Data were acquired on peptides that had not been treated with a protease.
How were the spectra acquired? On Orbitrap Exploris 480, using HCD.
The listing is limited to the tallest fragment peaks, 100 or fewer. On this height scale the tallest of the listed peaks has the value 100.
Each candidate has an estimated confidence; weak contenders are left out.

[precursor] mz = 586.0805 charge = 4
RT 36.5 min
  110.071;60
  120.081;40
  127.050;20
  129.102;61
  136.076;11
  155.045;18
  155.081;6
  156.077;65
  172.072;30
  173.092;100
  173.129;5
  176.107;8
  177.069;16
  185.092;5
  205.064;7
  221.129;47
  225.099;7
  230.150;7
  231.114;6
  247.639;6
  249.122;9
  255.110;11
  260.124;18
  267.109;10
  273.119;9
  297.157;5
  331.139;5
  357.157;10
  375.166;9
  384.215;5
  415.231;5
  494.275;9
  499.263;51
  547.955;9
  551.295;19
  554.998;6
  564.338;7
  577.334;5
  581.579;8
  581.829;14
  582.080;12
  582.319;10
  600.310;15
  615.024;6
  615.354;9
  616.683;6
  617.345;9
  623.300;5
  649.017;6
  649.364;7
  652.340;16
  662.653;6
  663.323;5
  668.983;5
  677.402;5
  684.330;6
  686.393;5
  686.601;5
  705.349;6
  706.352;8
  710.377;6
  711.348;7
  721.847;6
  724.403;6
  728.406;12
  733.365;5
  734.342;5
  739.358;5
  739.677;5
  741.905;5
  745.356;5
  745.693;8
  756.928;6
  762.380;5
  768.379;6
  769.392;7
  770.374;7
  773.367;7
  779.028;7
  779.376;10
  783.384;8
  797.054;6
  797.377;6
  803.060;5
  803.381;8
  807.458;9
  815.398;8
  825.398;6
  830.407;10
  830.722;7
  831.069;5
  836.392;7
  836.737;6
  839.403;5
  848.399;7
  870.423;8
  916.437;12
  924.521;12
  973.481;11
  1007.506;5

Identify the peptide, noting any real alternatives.
RQVDTKTGKLKIGTYTGPLQH
Certainty: secure

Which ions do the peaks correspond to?
156.077 y1; 494.275 y4; 247.639 y4(2+); 551.295 y5; 652.340 y6; 815.398 y7; 916.437 y8; 973.481 y9; 756.928 y14(2+); 807.458 y15(2+); 615.024 y17(3+); 686.393 y19(3+); 499.263 b4; 600.310 b5; 728.406 b6; 415.231 b7(2+); 564.338 b10(2+); 924.521 b17(2+); 616.683 b17(3+); 267.109 y2-NH3; 581.579 parent-H2O(4+); 581.829 parent-NH3(4+); 110.071 H immonium; 136.076 Y immonium; 582.080 parent-NH3(4+) 13C; 615.354 y17(3+) 13C